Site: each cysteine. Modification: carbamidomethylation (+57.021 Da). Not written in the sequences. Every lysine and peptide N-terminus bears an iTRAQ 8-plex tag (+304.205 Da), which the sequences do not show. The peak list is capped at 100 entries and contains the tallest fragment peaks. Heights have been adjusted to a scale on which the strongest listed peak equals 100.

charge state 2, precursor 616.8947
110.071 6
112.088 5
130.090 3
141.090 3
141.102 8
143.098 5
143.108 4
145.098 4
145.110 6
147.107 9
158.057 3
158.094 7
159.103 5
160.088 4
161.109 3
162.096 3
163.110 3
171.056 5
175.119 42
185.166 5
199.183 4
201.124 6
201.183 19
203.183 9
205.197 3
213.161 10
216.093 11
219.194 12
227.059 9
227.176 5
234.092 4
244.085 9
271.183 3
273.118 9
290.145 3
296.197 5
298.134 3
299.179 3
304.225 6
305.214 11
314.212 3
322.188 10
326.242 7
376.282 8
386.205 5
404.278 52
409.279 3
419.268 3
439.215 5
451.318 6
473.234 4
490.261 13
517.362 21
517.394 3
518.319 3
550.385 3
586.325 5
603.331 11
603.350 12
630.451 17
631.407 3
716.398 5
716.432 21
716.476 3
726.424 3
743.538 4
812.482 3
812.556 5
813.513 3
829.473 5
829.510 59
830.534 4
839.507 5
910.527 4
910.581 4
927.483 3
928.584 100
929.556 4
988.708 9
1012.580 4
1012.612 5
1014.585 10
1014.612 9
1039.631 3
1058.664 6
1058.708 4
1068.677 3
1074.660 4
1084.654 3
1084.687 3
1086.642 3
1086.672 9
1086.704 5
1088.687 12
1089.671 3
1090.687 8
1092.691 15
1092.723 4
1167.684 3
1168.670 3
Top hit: VIILSLDR
Reliability: 99%
Calculated mass: 1231.7807 Da
Share of listed intensity explained: 37%
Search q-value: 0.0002
Order not fixed by the main ion series: S5-L6
What each peak is:
| m/z | ion |
|---|---|
| 829.510 | y7 |
| 404.278 | b1 |
| 175.119 | y1 |
| 716.432 | y6 |
| 517.362 | b2 |
| 630.451 | b3 |
| 490.261 | y4 |
| 603.350 | y5 |
| 305.214 | cleaved tag |
| 273.118 | y2-NH3 |
| 376.282 | a1 |
| 158.094 | y1-NH3 |
| 1058.664 | b7 |
| 386.205 | y3-NH3 |
| 586.325 | y5-NH3 |
| 812.556 | b5-H2O |
| 112.088 | immonium R-NH3 |
| 473.234 | y4-NH3 |
| 743.538 | b4 |
| 812.482 | y7-NH3 |
| 290.145 | y2 |

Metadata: This sample is of Mus musculus origin. Cell pellets after 24 h inhibitor or DMSO treatment; tryptic digestion, iTRAQ 8-plex labelling, peptide fractionation, LC-MS/MS on TripleTOF 5600, quantification with ProteinPilot. Enzyme used for proteolysis: trypsin. Mass spectrometer: TripleTOF 5600.